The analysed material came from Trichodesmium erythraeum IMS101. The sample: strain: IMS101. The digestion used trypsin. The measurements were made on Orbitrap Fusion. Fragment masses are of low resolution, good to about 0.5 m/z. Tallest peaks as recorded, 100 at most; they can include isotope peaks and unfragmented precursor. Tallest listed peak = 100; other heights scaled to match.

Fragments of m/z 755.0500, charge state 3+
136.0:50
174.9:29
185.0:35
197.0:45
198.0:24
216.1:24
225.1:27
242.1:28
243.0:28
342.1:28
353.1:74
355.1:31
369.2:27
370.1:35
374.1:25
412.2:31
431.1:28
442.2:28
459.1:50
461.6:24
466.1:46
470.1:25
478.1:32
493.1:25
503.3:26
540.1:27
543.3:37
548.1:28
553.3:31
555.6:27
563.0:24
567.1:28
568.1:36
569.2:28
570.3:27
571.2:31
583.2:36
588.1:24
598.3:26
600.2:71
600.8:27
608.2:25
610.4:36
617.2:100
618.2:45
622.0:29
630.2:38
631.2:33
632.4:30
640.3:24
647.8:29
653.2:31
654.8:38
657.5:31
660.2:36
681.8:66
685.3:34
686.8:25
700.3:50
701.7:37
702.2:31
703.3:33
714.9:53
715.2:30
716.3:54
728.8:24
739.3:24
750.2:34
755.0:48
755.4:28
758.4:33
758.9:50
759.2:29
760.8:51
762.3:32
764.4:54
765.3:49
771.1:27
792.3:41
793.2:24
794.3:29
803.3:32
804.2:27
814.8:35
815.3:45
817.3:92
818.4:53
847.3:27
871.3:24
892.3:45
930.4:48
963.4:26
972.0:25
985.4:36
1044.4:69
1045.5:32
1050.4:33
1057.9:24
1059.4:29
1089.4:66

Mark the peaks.
174.9 y1 +R, 503.3 y4 +LQS, 617.2 y5 +N, 716.3 y6 +V, 817.3 y7 +T, 930.4 y8 +L, 1044.4 y9 +N, 660.2 y11++ +M[+15.9949]Q, 739.3 y13++ +TG, 847.3 y15++ +TD, 242.1 b2 +QI, 370.1 b3 +Q, 610.4 b11++, 225.1 b2-NH3, 342.1 a3, 618.2 y5 iso1, 818.4 y7 iso1, 1045.5 y9 iso1

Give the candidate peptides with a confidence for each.
- QIQVTTDTGM[+15.9949]QNLTVNLQSR (99%)

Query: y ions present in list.
y1, y4, y5, y6, y7, y8, y9, y11, y13 and y15.

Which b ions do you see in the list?
b2, b3 and b11.

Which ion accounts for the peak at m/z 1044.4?
mz=1044.4; ion=y9; description=the last 9 residues (NLTVNLQSR), charge 1+

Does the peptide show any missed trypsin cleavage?
Count: 0.